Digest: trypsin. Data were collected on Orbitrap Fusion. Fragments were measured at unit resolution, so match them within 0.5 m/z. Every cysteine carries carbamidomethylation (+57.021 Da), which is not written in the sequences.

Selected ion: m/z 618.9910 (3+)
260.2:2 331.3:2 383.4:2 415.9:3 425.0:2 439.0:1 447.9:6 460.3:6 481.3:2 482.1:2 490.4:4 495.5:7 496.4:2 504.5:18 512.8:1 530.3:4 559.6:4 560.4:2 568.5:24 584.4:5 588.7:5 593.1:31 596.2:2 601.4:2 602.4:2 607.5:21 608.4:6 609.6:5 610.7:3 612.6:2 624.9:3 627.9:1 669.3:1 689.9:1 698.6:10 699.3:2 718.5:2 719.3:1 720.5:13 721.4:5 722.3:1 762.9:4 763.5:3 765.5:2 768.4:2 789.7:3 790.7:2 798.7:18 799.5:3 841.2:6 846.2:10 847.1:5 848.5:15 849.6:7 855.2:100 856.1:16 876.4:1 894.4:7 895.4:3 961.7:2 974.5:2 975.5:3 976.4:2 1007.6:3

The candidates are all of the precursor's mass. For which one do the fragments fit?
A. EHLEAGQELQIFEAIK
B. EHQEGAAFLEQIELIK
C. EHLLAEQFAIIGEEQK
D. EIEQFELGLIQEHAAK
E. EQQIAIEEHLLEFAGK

A

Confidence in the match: very high
Assigned peaks: 260.2 (y2), 331.3 (y3), 447.9 (b8(2+)), 460.3 (y4), 504.5 (b9(2+)), 568.5 (b10(2+)), 607.5 (y5), 608.4 (y5 isotope), 624.9 (b11(2+)), 698.6 (b12(2+)), 720.5 (y6), 721.4 (y6 isotope), 762.9 (b13(2+)), 765.5 (b7), 798.7 (b14(2+)), 846.2 (b15-18(2+)), 848.5 (y7), 849.6 (y7 isotope), 855.2 (b15(2+)), 894.4 (b8), 895.4 (b8 isotope), 961.7 (y8), 1007.6 (b9)